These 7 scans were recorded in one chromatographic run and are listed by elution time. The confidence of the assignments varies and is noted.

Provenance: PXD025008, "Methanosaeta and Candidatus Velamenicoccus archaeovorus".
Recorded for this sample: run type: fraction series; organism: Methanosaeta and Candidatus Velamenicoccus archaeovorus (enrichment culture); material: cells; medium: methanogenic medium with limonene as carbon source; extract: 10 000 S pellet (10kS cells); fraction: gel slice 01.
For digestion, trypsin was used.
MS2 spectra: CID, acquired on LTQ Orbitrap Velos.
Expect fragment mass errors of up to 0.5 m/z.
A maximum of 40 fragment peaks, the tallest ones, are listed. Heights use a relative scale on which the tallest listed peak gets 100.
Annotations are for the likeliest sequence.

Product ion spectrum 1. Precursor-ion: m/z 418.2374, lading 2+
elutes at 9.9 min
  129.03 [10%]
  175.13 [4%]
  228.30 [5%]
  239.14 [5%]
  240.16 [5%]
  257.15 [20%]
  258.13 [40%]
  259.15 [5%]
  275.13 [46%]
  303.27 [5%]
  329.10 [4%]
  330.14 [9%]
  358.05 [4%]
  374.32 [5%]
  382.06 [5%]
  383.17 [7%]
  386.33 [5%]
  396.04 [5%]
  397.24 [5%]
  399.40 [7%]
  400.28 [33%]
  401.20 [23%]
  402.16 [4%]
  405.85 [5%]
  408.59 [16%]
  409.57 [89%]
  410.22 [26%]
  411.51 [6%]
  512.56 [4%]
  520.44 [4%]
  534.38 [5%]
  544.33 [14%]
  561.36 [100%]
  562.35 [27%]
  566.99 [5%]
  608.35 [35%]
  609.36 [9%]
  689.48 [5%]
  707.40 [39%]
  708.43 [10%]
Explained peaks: 275.13 is y2 +QK, 608.35 is y5 +AFD, 707.40 is y6 +V, 228.30 is b2 +KV, 561.36 is b5 +AFD, 257.15 is y2-H2O, 544.33 is b5-NH3, 409.57 is precursor-H2O^2, 410.22 is precursor-NH3^2, 562.35 is b5+i, 609.36 is y5+i, 708.43 is y6+i
Peptide call: KVAFDQK
Conf.: 0.75
Competing matches: something unlisted [0.25]
Neutral mass: 834.460 Da

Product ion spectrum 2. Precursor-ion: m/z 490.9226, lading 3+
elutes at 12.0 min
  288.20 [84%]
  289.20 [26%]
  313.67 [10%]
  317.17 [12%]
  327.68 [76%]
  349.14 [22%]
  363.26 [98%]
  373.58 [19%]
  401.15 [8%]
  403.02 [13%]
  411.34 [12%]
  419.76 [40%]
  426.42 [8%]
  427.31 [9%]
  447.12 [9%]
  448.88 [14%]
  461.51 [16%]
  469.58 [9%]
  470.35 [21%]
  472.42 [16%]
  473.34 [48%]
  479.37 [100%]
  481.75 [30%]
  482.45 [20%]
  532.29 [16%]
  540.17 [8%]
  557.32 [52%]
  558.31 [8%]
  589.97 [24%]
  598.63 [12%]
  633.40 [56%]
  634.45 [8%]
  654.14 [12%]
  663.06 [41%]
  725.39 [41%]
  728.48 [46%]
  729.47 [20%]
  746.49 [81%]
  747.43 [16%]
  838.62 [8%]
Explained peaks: -
Peptide call: none found
Neutral mass: 1469.746 Da

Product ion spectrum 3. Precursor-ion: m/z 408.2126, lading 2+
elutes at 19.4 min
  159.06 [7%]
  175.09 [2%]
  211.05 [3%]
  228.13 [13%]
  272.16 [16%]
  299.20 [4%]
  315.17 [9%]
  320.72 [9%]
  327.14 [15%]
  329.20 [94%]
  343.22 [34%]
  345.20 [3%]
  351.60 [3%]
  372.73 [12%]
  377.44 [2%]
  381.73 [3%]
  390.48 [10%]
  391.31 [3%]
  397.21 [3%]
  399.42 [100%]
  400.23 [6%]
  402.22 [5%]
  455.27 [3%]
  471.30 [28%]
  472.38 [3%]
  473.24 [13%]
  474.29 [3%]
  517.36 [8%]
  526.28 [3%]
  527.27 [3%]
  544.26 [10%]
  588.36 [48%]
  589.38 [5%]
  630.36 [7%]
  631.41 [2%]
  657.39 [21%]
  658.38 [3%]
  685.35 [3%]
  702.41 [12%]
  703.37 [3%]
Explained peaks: 175.09 is y1 +R, 272.16 is y2 +P, 343.22 is y3 +A, 471.30 is y4 +Q, 657.39 is y5 +W, 329.20 is y5^2, 372.73 is y6^2 +S, 345.20 is b3 +ASW, 473.24 is b4 +Q, 544.26 is b5 +A, 327.14 is b3-H2O, 455.27 is b4-H2O, 526.28 is b5-H2O, 527.27 is b5-NH3, 399.42 is precursor-H2O^2, 472.38 is y4+i, 474.29 is b4+i, 658.38 is y5+i
Peptide call: ASWQAPR
Conf.: 0.98
Competing matches: none
Chemical formula: C36H54N12O10 | Bond coverage: 6 of 6 | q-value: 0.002 | Neutral mass: 814.411 Da | Order taken from the database: none

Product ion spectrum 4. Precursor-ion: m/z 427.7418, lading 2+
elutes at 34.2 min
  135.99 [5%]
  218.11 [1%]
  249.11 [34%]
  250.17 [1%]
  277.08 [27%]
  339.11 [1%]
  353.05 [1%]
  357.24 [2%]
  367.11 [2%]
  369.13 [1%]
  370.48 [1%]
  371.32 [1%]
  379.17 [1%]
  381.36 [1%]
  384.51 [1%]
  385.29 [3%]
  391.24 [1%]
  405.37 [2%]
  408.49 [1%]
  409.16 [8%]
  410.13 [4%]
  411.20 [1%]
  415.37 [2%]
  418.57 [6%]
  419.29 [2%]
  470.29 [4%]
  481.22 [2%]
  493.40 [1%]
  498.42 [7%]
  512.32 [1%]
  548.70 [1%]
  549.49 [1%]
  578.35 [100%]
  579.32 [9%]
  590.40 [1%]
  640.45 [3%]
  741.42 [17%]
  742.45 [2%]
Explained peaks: 578.35 is y5, 741.42 is y6 +Y, 277.08 is b2 +IY, 249.11 is a2, 135.99 is immonium Y, 579.32 is y5+i, 742.45 is y6+i
Peptide call: IYFNVAK
Conf.: 0.25
Competing matches: something unlisted [0.75]
Neutral mass: 853.469 Da

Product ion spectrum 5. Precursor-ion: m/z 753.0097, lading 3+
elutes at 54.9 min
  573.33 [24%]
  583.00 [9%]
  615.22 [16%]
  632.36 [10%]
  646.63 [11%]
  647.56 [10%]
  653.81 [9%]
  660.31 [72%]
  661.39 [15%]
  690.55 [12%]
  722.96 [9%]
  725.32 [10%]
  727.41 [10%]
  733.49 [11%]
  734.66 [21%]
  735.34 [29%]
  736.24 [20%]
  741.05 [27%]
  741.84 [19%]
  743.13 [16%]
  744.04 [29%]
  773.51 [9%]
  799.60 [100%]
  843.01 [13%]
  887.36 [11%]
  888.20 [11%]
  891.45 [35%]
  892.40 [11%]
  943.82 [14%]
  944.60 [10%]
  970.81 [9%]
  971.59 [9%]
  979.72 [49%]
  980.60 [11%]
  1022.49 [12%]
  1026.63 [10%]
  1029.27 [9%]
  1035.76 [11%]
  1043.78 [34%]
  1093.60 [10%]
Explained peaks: -
Peptide call: none found
Neutral mass: 2256.007 Da

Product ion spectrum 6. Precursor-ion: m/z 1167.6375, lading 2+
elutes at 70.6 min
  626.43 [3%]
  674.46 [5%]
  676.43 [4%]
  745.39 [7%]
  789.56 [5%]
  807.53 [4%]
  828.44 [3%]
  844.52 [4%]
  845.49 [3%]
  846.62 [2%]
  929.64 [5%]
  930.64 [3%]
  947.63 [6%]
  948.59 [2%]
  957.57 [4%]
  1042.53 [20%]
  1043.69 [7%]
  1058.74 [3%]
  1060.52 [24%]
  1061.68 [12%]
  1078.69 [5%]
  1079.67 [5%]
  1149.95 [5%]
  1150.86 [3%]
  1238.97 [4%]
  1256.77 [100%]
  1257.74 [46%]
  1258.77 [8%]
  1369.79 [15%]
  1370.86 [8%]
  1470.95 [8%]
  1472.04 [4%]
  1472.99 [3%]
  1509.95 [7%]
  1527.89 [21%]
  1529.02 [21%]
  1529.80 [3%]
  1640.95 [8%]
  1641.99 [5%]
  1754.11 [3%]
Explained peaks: -
Peptide call: unidentified
Neutral mass: 2333.260 Da

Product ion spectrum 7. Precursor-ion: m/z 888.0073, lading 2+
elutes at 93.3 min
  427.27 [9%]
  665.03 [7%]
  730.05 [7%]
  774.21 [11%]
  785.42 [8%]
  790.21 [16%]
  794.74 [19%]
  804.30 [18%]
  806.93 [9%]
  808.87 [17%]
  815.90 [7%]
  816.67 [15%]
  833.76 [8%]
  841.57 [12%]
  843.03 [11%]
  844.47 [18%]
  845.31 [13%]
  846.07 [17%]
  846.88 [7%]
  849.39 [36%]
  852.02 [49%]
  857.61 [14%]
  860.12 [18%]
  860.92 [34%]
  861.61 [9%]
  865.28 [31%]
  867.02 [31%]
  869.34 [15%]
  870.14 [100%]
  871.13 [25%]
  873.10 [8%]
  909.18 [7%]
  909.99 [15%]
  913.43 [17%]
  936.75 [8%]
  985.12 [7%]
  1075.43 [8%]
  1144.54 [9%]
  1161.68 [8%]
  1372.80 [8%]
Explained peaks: -
Peptide call: unknown
Neutral mass: 1774.000 Da